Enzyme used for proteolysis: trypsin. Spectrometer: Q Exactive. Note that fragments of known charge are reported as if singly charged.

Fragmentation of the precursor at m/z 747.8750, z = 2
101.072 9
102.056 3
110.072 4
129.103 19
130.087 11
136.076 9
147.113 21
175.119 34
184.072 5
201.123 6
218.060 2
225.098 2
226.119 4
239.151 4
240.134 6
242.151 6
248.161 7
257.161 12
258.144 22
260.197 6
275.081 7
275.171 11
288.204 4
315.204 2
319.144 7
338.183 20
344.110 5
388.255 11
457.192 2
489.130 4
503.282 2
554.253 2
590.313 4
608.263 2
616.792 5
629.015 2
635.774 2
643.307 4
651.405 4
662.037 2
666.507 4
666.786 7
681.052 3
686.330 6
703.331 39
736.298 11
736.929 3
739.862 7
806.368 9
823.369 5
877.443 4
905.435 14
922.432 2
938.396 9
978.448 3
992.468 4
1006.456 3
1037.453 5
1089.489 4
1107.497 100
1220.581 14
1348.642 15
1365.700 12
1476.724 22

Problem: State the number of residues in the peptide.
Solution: It contains 12 residues.

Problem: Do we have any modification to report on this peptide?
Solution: Yes, modified as follows: deamidation on Q5.

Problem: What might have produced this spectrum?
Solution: EVREQ[+0.9840]YVSDIQK, probability 95%

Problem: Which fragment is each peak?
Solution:
mz,ion
1107.50,b9
258.14,y2-NH3
147.11,y1
129.10,y1-H2O
1348.64,b11
1220.58,b10
905.44,b7
1365.70,y11
257.16,y2-H2O
388.26,y3
130.09,y1-NH3
275.17,y2
136.08,immonium Y
806.37,b6
101.07,immonium Q
201.12,a2
242.15,int(IQ)
643.31,b5
877.44,a7
1089.49,b9-H2O
590.31,y5
992.47,b8
102.06,a1
554.25,b9++
503.28,y4

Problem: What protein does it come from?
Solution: Kinesin-like protein (Tb10.61.1750, Q388B7), residues 420 to 431.

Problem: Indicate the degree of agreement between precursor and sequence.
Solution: Against the calculated m/z of 747.8754, the error is -0.5 ppm.

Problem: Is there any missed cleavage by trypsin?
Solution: The enzyme failed to cut after R3, giving a count of 1.